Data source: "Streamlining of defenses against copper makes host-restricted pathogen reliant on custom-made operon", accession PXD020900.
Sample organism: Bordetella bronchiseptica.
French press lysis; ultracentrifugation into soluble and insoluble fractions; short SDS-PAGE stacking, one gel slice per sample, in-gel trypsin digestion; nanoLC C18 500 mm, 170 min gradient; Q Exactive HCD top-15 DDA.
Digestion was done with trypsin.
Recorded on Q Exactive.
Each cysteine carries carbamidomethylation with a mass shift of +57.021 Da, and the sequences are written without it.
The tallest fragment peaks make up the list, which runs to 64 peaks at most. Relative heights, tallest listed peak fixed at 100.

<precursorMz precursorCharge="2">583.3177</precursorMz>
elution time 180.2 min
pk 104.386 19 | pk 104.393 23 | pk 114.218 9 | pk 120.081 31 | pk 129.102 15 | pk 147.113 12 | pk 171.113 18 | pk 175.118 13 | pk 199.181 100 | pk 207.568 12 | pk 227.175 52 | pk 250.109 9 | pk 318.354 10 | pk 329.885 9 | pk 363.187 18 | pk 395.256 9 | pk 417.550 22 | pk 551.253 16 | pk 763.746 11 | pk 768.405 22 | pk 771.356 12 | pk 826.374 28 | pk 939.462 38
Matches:
  LILGAFGMTDK - 99%
Chemical formula: C53H88N12O15S | Monoisotopic mass: 1164.6213 Da | Intensity explained: 65% | Bonds covered: 5 of 10 | Organism: Bordetella bronchiseptica | Measured neutral mass: 1164.621 Da | Order not shown by the fragments: G4-F6, G7-M8, T9-D10
Labelled peaks:
mz,ion
120.081,immonium F
129.102,y1-H2O
147.113,y1
171.113,int. LG
199.181,a2
227.175,b2
363.187,y3
551.253,y5
826.374,y8
939.462,y9